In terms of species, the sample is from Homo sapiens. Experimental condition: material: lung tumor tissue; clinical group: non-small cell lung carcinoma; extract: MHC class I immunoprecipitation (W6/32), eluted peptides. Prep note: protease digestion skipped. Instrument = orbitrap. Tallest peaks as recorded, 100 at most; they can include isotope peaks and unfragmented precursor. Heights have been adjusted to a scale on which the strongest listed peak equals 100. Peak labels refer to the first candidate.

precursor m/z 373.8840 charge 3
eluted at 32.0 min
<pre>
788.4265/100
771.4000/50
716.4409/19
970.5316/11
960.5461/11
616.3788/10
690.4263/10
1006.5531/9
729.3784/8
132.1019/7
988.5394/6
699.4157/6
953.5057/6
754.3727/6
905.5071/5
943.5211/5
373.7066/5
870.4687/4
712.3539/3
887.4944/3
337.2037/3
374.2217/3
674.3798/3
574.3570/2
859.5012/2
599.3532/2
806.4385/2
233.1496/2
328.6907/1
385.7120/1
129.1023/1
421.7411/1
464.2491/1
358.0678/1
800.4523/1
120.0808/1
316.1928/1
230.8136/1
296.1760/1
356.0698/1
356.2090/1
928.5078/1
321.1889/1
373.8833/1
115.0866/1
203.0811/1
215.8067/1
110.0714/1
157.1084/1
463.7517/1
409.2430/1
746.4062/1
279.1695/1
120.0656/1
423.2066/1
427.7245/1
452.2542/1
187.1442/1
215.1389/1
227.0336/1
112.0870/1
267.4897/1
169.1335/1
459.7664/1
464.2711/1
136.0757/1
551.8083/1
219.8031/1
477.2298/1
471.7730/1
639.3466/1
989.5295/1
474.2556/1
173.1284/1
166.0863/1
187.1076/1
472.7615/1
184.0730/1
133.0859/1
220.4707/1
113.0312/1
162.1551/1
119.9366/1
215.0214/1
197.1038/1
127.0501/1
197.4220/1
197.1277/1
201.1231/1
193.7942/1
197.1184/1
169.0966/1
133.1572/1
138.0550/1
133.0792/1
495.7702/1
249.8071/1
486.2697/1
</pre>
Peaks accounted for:
ion	m/z
y1+	132.1019
y2+	233.1496
b2++	157.1084
b4+	616.3788
b5++	337.2037
b6+	788.4265
b7+	887.4944
b8+	988.5394
y2-H2O+	215.1389
b4-NH3+	599.3532
b5-NH3++	328.6907
b6-NH3+	771.4000
b6-H2O++	385.7120
b7-NH3+	870.4687
b8-H2O+	970.5316
a7+	859.5012
a8+	960.5461
p+++	373.8833
internal VT-CO	173.1284
internal VT	201.1231
immonium R-NH3	112.0870
immonium F	120.0808
Top hit: RRFRGDVTL
Posterior probability: 99%
Mods: none | Mass error: -0.6 ppm | Cleavages seen: 6 of 8 | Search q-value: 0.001 | Measured neutral mass: 1118.630 Da | Order not shown by the fragments: F3-R4